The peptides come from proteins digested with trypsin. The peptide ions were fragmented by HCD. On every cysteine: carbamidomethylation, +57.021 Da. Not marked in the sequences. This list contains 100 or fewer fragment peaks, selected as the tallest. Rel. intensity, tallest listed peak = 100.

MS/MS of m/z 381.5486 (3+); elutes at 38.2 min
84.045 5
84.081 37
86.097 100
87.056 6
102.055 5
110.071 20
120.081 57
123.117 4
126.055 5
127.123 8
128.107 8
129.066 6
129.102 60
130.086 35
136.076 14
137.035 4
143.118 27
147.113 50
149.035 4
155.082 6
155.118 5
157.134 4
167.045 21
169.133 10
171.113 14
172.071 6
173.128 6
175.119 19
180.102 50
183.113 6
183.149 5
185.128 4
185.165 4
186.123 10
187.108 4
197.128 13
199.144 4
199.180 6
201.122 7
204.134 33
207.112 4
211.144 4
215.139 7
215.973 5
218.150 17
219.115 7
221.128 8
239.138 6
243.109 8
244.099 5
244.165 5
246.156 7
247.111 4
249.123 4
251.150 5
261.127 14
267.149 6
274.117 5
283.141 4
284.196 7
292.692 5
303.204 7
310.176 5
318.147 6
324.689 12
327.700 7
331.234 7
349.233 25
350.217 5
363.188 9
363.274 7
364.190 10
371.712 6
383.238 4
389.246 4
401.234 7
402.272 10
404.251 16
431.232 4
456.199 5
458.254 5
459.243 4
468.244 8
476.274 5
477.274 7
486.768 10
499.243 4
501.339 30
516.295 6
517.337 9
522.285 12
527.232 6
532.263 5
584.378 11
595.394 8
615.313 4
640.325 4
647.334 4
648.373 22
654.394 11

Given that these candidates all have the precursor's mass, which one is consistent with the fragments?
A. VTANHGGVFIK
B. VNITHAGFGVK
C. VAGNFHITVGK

C fits best. Looking at matched b and y ions, we get 4 for A, 3 for B and 12 for C.

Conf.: 0.99
Annotation: imm. K-NH3 84.081, imm. L/I 86.097, imm. N 87.056, imm. H 110.071, imm. F 120.081, y1-H2O 129.102, y1-NH3 130.086, a2 143.118, y1 147.113, b2 171.113, y2-H2O 186.123, y2-NH3 187.108, y2 204.134, internal AGN 243.109, y3 303.204, y6^2 327.700, y7^2 401.234, y4 404.251, internal GNFH 456.199, y8^2 458.254, y9^2 486.768, y5 517.337, y10^2 522.285, y6 654.394
Likely interfering peptide: LM(+15.99)VALAK/2 at m/z 381.23, with y2 218.150, b2 261.127, y3 331.234, y4 402.272, b4 431.232, y5 501.339, y6 648.373